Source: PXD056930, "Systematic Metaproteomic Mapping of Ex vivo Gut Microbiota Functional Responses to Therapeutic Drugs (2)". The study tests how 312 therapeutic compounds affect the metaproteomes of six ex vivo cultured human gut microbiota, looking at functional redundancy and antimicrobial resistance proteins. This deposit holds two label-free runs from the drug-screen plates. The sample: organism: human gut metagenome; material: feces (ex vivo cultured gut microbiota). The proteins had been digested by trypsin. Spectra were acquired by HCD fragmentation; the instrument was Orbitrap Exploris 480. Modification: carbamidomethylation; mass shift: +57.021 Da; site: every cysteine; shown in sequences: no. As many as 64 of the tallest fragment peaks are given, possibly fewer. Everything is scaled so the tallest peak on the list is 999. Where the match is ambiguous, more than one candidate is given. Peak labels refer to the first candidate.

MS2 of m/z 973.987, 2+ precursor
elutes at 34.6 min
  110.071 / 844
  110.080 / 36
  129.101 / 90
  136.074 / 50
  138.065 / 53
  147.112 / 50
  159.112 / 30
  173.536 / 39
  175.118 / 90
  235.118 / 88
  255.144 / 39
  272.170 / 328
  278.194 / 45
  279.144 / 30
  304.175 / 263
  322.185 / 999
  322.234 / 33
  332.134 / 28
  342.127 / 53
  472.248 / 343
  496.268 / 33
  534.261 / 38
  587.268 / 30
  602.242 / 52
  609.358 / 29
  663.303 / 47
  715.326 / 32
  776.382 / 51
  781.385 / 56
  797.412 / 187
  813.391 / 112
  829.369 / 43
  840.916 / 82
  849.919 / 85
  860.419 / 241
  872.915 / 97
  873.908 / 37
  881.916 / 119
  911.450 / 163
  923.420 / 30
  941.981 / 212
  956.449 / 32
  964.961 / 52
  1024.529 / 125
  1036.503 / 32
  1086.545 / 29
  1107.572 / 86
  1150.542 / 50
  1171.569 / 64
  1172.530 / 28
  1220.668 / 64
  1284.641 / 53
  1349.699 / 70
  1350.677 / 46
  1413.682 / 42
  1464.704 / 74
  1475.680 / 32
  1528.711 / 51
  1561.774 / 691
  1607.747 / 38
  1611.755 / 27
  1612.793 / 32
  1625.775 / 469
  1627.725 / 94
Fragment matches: 175.118 y1, 272.170 y2, 472.248 y4, 587.268 y5, 797.412 y7, 911.450 y8, 1024.529 y9, 1171.569 y10, 1284.641 y11, 1413.682 y12, 1528.711 y13, 1625.775 y14, 813.391 y14 2+, 881.916 y15 2+, 322.185 b3, 534.261 b5, 663.303 b6, 776.382 b7, 923.420 b8, 1036.503 b9, 1150.542 b10, 1475.680 b13, 255.144 y2-NH3, 1107.572 y10-CH4SO, 1349.699 y12-CH4SO, 1561.774 y14-CH4SO, 1607.747 y14-H2O, 781.385 y14-CH4SO 2+, 849.919 y15-CH4SO 2+, 872.915 y15-H2O 2+, 304.175 b3-H2O, 1086.545 b10-CH4SO, 941.981 prec-CH4SO 2+, 964.961 prec-H2O 2+, 235.118 int(HP), 342.127 int(PDE), 602.242 int(PDELM[+15.9949]), 715.326 int(PDELM[+15.9949]I), 110.071 Imm-H
Candidates: {"ALHPDELM[+15.9949]INPIDAEPR": "high, 99%"}
Mods: oxidation on M8
Formula: C84H135N23O28S
Share of listed intensity explained: 82%
Observed mass: 1945.959 Da
Residues whose order the peaks leave open: A1-L2, P11-I12, A14-E15